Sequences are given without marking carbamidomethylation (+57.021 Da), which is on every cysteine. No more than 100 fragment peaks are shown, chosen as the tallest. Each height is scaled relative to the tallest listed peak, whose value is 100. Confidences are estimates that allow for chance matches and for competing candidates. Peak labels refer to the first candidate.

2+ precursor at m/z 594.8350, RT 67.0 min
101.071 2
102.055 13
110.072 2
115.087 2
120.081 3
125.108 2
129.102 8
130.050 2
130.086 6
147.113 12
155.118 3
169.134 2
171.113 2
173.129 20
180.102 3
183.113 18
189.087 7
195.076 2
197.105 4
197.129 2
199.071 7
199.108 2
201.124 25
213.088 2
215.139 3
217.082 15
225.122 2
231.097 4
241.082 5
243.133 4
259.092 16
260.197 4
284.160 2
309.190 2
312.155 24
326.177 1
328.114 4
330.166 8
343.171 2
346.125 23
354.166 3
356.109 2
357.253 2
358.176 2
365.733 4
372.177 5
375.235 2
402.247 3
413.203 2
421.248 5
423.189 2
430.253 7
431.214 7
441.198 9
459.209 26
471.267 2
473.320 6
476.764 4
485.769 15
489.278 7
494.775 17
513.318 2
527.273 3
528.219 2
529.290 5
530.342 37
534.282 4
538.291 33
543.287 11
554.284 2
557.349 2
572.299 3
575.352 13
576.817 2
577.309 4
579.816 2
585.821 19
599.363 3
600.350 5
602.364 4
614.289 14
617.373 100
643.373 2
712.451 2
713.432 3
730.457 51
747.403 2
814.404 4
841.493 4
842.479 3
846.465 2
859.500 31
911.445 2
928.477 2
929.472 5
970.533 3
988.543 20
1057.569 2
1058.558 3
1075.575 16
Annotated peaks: 147.113 y1 +K | 260.197 y2 +L | 473.320 y4 +GR | 530.342 y5 +G | 617.373 y6 +S | 309.190 y6^2 | 730.457 y7 +L | 365.733 y7^2 | 859.500 y8 +E | 430.253 y8^2 | 988.543 y9 +E | 494.775 y9^2 | 1075.575 y10 +S | 538.291 y10^2 | 201.124 b2 +LS | 330.166 b3 +E | 459.209 b4 +E | 572.299 b5 +L | 929.472 b9 | 129.102 y1-H2O | 130.086 y1-NH3 | 513.318 y5-NH3 | 599.363 y6-H2O | 600.350 y6-NH3 | 712.451 y7-H2O | 713.432 y7-NH3 | 841.493 y8-H2O | 842.479 y8-NH3 | 421.248 y8-H2O^2 | 970.533 y9-H2O | 485.769 y9-H2O^2 | 1057.569 y10-H2O | 1058.558 y10-NH3 | 529.290 y10-H2O^2 | 183.113 b2-H2O | 312.155 b3-H2O | 441.198 b4-H2O | 554.284 b5-H2O | 173.129 a2 | 431.214 a4 | 189.087 int SE-CO | 199.071 int SE-H2O | 215.139 int EL-CO | 217.082 int SE | 225.122 int EL-H2O | 231.097 int EE-CO | 241.082 int EE-H2O | 243.133 int EL | 259.092 int EE | 328.114 int SEE-H2O | 346.125 int SEE | 354.166 int EEL-H2O | 372.177 int EEL | 102.055 imm(E)
Possible identities:
1. LSEELSGGRLK [leaning]
2. LSEELSGGRIK [doubtful]
Observed mass: 1187.655 Da

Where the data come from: The sample was sourced from Homo sapiens. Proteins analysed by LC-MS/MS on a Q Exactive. The sample: method: Q Exactive, LC-MS/MS. Proteins were subjected to digestion with trypsin. How were the ions fragmented? By HCD.